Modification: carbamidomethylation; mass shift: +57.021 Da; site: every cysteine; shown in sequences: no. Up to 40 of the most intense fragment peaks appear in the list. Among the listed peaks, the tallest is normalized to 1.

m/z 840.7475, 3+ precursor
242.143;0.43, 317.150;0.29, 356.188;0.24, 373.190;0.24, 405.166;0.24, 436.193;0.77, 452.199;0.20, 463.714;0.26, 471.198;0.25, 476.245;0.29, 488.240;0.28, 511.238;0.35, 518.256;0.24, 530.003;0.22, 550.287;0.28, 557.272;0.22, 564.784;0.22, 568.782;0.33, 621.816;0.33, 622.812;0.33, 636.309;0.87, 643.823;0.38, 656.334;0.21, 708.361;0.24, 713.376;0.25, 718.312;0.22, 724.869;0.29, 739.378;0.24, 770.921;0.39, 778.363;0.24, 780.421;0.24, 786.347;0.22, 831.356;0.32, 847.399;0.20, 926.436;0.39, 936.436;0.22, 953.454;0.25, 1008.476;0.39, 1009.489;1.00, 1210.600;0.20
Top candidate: (ac)-AIQMTQSPASLAASLGDTVSITCR
Confidence: about even, 60%
Other candidates: none close
Matched peaks:
* 373.190 = int. IQM
* 436.193 = y3
* 636.309 = y5
* 953.454 = b9-17
* 1008.476 = y9
* 1009.489 = y20-17^2

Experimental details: The peptides come from proteins digested with trypsin. Instrument used: maXis.